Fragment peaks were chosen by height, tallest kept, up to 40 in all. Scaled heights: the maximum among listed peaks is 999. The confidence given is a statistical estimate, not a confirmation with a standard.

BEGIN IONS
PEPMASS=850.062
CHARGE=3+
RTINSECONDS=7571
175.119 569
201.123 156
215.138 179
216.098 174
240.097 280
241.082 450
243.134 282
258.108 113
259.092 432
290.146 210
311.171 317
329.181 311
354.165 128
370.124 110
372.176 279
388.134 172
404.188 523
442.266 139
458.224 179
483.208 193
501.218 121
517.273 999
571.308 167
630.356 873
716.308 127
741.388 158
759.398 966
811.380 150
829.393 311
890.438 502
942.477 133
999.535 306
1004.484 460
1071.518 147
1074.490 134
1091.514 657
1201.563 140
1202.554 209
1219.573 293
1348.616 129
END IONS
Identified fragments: 175.119 y1 +R; 290.146 y2 +D; 404.188 y3 +N; 517.273 y4 +L; 630.356 y5 +I; 759.398 y6 +E; 890.438 y7 +M; 1004.484 y8 +N; 1091.514 y9 +S; 1219.573 y10 +Q; 1348.616 y11 +E; 201.123 b2 +IS; 329.181 b3 +Q; 442.266 b4 +L; 571.308 b5 +E; 829.393 b7 +EE; 942.477 b8 +L; 1071.518 b9 +E; 741.388 y6-H2O; 1074.490 y9-NH3; 1201.563 y10-H2O; 1202.554 y10-NH3; 311.171 b3-H2O; 811.380 b7-H2O; 215.138 internal-LE-CO; 216.098 internal-SQ; 240.097 internal-EQ-H2O; 241.082 internal-EE-H2O; 243.134 internal-LE; 258.108 internal-EQ; 259.092 internal-EE; 354.165 internal-LEE-H2O; 370.124 internal-EEE-H2O; 372.176 internal-LEE; 388.134 internal-EEE; 458.224 internal-SQLE; 501.218 internal-LEEE
Best candidate: ISQLEEELEEEQSNMEILNDR
Reliability: almost certain, 99%
Modified residues: none
Theoretical neutral mass: 2547.1646 Da
Intensity explained: 95%
From protein: Myosin heavy chain 11 (myh11a, A0A8C4HLP8)
Position in protein: 1767-1787
Precursor neutral mass: 2547.164 Da
Residues the ladder does not order: I1-S2

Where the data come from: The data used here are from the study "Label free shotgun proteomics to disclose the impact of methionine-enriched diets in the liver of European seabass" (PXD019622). Source species: Dicentrarchus labrax. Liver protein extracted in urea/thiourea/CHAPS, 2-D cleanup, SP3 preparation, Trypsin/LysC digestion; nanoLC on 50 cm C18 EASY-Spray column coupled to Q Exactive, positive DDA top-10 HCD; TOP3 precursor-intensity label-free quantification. Recorded for this sample: material: liver; time: 85 days of feeding. The digesting enzyme was trypsin. Measurements were performed with Q Exactive as the instrument.